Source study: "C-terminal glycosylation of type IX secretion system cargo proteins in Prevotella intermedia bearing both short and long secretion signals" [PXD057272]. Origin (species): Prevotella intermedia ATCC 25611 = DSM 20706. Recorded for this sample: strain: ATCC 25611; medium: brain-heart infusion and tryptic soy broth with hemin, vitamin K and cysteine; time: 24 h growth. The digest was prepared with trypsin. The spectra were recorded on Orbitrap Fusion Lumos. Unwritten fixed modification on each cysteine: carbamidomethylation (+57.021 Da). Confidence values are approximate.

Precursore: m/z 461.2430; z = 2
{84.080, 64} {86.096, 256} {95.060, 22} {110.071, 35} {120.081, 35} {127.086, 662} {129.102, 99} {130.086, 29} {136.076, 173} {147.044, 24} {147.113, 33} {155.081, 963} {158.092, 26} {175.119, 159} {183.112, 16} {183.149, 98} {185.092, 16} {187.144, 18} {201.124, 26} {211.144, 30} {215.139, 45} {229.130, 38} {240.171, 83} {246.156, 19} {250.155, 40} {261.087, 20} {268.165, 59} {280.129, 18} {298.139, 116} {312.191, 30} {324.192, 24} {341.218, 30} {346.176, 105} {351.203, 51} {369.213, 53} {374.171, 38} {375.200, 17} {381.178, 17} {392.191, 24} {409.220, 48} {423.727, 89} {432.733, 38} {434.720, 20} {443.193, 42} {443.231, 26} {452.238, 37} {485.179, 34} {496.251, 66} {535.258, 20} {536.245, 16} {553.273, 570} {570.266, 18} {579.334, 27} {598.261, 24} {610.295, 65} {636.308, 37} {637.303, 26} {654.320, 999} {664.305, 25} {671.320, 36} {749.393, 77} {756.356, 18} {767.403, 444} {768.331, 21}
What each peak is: y1 +R 175.119; y2 +A 246.156; y3 +Y 409.220; y4 +S 496.251; y5 +G 553.273; y6 +T 654.320; y7 +L 767.403; y8++ +P 432.733; b2 +GP 155.081; b3 +L 268.165; b4 +T 369.213; y1-NH3 158.092; y2-NH3 229.130; y3-NH3 392.191; y5-H2O 535.258; y5-NH3 536.245; y6-H2O 636.308; y7-H2O 749.393; y7-H2O++ 375.200; y8-H2O++ 423.727; b3-H2O 250.155; b4-H2O 351.203; a2 127.086; a3 240.171; a4 341.218; p-H2O++ 452.238; int. PL-CO 183.149; int. LT-CO 187.144; int. PL 211.144; int. LT 215.139; int. PLT 312.191; imm L/I 86.096; imm Y 136.076
Sequences that fit: {"GPLTGSYAR": "99%"}
PTMs: none
Precursor error: -0.1 ppm
Explained intensity: 83%
Bond coverage: 8 of 8
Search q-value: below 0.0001
Observed mass: 920.471 Da